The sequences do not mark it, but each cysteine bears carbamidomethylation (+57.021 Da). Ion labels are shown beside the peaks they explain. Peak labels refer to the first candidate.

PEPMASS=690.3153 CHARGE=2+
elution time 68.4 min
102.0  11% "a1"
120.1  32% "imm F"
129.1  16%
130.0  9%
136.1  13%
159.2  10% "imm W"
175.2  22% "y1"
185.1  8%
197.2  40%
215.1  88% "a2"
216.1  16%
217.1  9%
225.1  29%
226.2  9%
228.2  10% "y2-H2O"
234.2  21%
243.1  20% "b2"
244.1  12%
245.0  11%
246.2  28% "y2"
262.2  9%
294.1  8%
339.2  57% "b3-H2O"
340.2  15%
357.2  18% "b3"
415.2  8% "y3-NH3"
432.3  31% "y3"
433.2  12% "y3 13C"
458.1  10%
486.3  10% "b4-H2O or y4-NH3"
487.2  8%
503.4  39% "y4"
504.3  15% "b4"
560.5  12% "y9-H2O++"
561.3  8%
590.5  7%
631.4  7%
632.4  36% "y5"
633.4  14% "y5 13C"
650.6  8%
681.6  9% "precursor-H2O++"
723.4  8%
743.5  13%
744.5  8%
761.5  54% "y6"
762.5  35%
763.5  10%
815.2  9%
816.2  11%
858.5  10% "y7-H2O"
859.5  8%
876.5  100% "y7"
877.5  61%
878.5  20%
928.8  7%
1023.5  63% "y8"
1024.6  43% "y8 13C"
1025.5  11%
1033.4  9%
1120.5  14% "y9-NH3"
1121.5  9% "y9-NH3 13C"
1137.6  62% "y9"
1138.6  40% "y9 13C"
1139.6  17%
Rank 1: ELNFDEEAWAR - 0.99
PTMs: none
Error: +0.5 ppm
Backbone bonds with an ion: 9 of 10
Species: Toxoplasma gondii

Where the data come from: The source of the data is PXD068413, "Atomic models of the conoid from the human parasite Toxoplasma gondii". Material from Toxoplasma gondii was analysed. Digested with trypsin. Run on Orbitrap Eclipse. Fragment m/z values are accurate only to about 0.5.